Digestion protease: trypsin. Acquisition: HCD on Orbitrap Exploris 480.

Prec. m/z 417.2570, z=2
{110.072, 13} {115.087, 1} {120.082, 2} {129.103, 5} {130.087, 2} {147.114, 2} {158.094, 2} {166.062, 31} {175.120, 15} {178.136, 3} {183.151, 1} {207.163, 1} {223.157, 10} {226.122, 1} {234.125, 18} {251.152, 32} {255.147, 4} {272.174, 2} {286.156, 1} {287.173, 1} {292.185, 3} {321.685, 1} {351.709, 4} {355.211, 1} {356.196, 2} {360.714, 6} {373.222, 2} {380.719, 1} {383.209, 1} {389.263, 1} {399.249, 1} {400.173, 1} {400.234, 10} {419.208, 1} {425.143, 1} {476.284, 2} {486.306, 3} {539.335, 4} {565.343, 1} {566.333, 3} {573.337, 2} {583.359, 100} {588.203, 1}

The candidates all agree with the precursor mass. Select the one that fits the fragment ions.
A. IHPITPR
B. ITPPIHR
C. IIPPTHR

Select A (IHPITPR). Matched b and y ions: 8 for A, 2 for B and 2 for C.

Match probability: 0.99
Peak annotations:
583.359  y5
251.152  b2
175.120  y1
110.072  Imm-H
223.157  a2
360.714  y6²⁺
255.147  y2-NH3
351.709  y6-H2O²⁺
292.185  y5²⁺
566.333  y5-NH3
486.306  y4
356.196  y3-NH3
272.174  y2
373.222  y3
158.094  y1-NH3
355.211  y3-H2O